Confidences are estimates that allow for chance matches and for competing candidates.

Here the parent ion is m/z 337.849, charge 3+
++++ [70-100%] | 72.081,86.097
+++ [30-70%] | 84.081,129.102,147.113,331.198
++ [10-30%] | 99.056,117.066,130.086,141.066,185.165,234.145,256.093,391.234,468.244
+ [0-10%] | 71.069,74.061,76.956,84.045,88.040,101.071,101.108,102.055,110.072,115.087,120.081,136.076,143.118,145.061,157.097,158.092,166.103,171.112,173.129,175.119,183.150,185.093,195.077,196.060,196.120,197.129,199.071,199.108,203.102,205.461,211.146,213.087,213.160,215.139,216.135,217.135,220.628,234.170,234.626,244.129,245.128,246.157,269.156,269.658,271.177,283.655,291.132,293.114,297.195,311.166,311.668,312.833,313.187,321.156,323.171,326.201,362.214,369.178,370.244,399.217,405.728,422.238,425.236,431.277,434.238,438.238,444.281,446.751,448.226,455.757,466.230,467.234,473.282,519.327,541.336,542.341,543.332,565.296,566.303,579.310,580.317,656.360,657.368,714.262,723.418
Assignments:
147.113	y1 +K
74.061	y1(2+)
391.234	y3 +PF
196.120	y3(2+)
519.327	y4 +K
723.418	y6 +GF
362.214	y6(2+)
405.728	y7(2+) +S
434.238	y8(2+) +G
145.061	b2 +GS
129.102	y1-H2O
130.086	y1-NH3
425.236	y8-H2O(2+)
117.066	a2
84.081	imm. K-NH3
101.108	imm. K
120.081	imm. F
Peptide matches:
- GSGSGFKPFK	highly likely
Modified residues: none; Molecular formula: C47H70N12O13; Monoisotopic mass: 1010.5185 Da; Backbone bonds with an ion: 6 of 9; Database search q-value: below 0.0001; Protein's organism: Homo sapiens; Order not fixed by the main ion series: G1-S2, G5-F6, P8-F9

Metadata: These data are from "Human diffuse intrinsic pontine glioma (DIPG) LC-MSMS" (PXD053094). The biological material was derived from Homo sapiens. Sample details: material: anti-Flag immunoprecipitate from whole-cell lysate; extract: Flag affinity pull-down, SDS-PAGE gel bands. The proteins were cleaved with trypsin. Spectra were acquired by HCD fragmentation; the instrument was Q Exactive HF.